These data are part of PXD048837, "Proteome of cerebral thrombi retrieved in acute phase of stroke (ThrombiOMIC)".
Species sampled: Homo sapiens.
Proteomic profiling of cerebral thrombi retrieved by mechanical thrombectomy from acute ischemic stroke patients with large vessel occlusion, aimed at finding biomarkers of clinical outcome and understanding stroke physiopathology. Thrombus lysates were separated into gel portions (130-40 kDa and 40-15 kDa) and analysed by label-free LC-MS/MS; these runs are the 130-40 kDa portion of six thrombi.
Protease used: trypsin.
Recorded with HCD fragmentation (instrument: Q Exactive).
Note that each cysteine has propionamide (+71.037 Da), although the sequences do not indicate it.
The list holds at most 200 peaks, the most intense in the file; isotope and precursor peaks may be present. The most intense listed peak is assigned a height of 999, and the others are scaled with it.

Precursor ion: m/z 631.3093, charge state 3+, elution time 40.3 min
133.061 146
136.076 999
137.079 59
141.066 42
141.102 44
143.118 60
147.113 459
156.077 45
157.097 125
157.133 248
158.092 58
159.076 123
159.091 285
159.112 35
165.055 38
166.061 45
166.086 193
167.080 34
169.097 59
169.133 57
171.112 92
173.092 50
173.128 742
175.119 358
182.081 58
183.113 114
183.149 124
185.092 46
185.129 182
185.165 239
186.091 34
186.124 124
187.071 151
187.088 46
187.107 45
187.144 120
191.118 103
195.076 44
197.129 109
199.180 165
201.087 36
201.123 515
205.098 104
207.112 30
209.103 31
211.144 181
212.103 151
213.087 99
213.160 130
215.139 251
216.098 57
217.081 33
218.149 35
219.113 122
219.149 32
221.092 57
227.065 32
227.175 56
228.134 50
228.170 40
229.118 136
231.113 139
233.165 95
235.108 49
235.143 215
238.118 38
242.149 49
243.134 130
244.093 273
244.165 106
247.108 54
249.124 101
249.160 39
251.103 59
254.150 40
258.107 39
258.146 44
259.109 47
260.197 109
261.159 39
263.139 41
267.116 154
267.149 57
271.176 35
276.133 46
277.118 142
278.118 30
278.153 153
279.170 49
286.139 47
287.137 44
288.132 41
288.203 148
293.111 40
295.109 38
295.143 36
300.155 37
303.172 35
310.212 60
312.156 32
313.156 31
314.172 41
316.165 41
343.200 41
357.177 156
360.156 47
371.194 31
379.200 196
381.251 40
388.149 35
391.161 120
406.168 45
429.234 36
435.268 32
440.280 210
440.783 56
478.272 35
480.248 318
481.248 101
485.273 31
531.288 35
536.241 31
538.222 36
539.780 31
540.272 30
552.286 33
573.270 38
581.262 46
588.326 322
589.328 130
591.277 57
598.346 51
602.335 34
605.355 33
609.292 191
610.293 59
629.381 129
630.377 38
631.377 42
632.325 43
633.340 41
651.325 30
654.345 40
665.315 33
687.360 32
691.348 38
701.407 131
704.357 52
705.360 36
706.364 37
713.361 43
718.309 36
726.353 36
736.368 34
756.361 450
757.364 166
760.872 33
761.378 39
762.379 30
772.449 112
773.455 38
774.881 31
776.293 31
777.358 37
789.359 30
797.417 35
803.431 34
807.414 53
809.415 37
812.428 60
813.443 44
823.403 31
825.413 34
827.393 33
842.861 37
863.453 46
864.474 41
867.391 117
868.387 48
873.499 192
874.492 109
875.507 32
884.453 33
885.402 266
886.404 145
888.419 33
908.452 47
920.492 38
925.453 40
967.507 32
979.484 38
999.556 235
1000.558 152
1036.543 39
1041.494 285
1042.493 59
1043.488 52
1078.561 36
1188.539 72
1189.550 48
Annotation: 147.113 y1 +K, 278.153 y2 +M, 379.200 y3 +T, 480.248 y4 +T, 609.292 y5 +E, 756.361 y6 +F, 885.402 y7 +E, 1041.494 y9 +GV, 201.123 b2 +SL, 429.234 b4 +ID, 704.357 b6 +QF, 908.452 b8 +FG, 591.277 y5-H2O, 867.391 y7-H2O, 183.113 b2-H2O, 173.128 a2, 286.139 GVE internal, 357.177 IDQ internal, 391.161 DQF internal, 481.248 y4 M+1, 610.293 y5 M+1, 705.360 b6 M+1, 757.364 y6 M+1, 868.387 y7-H2O M+1, 886.404 y7 M+1, 1042.493 y9 M+1, 1043.488 y9 M+2
Sequence: SLIDQFFGVEFETTMK (confidence 0.99)
Matched intensity: 27%; Protein match: Ubiquitin carboxyl-terminal hydrolase 14 (USP14, P54578); Residues: 241-256; Species: Homo sapiens; Residues whose order the peaks leave open: S1-L2, I3-D4, Q5-F6